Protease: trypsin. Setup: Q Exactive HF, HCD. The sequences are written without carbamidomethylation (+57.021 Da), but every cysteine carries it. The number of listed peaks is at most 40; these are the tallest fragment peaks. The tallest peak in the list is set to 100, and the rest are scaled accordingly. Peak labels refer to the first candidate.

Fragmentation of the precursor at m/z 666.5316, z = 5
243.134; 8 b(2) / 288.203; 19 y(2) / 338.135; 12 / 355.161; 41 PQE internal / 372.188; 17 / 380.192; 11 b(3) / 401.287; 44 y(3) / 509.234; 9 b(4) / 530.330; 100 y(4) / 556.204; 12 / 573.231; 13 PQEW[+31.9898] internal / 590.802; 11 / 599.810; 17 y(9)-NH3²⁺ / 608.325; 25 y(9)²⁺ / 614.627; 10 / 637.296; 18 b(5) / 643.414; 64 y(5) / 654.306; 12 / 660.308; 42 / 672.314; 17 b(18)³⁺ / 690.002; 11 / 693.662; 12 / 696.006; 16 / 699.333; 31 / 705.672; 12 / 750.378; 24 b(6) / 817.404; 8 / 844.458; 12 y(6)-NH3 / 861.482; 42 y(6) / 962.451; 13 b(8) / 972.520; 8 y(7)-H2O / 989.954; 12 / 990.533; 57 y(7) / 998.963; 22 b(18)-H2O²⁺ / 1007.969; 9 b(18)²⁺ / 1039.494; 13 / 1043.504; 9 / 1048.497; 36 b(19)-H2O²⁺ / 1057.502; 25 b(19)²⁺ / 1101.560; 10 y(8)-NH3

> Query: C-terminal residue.
That is arginine (R).

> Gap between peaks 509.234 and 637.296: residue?
Taking the difference yields 128.062, in agreement with glutamine (Q), residue mass 128.059.

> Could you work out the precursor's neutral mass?
It comes to 3327.622 Da, via (m/z − 1.00728) × 5.

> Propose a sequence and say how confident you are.
EIHEQIPDTHLVM[+15.9949]HGSSSVPQEW[+31.9898]LEIIR
Confidence: good

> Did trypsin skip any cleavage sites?
No missed sites.

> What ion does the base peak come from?
The ion y(4) accounts for m/z 530.330: the last 4 residues (EIIR), charge 1+.

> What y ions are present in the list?
y2, y3, y4, y5, y6, y7 and y9.